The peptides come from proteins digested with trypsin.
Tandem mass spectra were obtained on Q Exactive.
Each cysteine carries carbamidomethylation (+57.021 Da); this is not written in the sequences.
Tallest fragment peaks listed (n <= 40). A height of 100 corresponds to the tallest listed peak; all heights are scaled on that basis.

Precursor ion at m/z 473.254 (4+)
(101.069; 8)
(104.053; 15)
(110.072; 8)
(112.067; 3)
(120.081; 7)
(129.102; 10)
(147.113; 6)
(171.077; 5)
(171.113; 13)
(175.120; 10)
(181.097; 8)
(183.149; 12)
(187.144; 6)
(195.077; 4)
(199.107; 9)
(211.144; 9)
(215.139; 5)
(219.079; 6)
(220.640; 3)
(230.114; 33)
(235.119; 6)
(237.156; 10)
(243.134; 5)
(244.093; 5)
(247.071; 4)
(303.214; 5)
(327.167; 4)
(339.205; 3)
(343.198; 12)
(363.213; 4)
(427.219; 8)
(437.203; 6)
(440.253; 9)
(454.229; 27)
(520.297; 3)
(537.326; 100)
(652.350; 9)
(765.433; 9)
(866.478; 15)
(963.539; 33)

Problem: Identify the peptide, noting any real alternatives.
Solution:
1) TQIPLQDMPTLDPHKR	99%

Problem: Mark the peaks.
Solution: y1 +R (175.120), y2 +K (303.214), y3^2 +H (220.640), y4 +P (537.326), y5 +D (652.350), y6 +L (765.433), y7 +T (866.478), y8 +P (963.539), b2 +TQ (230.114), b3 +I (343.198), b4 +P (440.253), y4-NH3 (520.297), PT-CO internal (171.113), PT-H2O internal (181.097), IP-CO internal (183.149), TL-CO internal (187.144), PT internal (199.107), IP internal (211.144), TL internal (215.139), PH internal (235.119), QD internal (244.093), QIP internal (339.205), PHK internal (363.213), PTLD internal (427.219), PLQD internal (454.229), imm M (104.053), imm H (110.072)

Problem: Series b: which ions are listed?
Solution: b2, b3 and b4.

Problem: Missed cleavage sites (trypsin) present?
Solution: 1 missed, following K15.